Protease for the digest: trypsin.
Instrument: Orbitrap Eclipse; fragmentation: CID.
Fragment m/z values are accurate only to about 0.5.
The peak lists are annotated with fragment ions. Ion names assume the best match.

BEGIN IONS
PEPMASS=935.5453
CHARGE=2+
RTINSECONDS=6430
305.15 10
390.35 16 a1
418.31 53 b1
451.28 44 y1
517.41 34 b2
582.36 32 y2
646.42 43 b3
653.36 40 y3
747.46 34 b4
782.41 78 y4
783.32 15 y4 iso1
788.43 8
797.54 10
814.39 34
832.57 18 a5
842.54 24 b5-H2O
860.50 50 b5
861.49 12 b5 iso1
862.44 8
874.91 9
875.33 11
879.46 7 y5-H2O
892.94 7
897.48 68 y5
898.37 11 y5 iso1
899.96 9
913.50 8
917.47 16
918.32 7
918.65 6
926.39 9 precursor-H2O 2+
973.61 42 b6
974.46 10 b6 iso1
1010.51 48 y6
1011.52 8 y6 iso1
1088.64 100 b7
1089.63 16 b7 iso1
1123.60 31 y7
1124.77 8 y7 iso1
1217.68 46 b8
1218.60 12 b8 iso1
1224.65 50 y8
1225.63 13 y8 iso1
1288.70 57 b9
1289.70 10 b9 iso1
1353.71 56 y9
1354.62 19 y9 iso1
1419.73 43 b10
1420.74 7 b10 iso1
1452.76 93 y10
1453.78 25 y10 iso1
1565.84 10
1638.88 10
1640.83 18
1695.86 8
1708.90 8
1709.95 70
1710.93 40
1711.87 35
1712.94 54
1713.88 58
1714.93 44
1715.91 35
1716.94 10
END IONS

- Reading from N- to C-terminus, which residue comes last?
  Residue: lysine (K).

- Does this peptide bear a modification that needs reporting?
  Yes - a TMTpro tag on the N-terminus and a TMTpro tag on K11.

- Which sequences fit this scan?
  [+304.2071]-IVETLIDEAMK[+304.2071]
Chance of being right: 0.99